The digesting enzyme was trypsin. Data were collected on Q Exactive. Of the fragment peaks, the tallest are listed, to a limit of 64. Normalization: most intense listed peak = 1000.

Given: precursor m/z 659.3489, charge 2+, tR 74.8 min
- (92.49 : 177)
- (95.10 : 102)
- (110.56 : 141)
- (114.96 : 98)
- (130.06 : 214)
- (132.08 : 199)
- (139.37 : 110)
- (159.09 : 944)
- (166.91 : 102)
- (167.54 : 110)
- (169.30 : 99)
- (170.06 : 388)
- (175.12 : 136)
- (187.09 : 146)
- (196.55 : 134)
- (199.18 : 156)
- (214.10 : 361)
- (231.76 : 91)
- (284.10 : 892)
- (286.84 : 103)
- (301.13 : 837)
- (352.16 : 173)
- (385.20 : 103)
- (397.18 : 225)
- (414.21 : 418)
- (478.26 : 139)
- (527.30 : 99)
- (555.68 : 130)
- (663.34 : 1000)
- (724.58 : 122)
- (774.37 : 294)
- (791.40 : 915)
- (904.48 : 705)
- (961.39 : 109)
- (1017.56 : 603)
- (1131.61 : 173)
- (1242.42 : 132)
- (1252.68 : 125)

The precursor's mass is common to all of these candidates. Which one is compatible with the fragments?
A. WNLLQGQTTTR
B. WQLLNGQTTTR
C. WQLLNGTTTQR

Pick A, WNLLQGQTTTR. Matched b and y ions stand at 10 for A, 4 for B and 3 for C.

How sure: near certain
Fragment matches: y1 (175.12); y4 (478.26); y6 (663.34); y7 (791.40); y8 (904.48); y9 (1017.56); y10 (1131.61); b2 (301.13); b3 (414.21); b4 (527.30); y7-NH3 (774.37); b2-NH3 (284.10); b3-NH3 (397.18); imm W (159.09)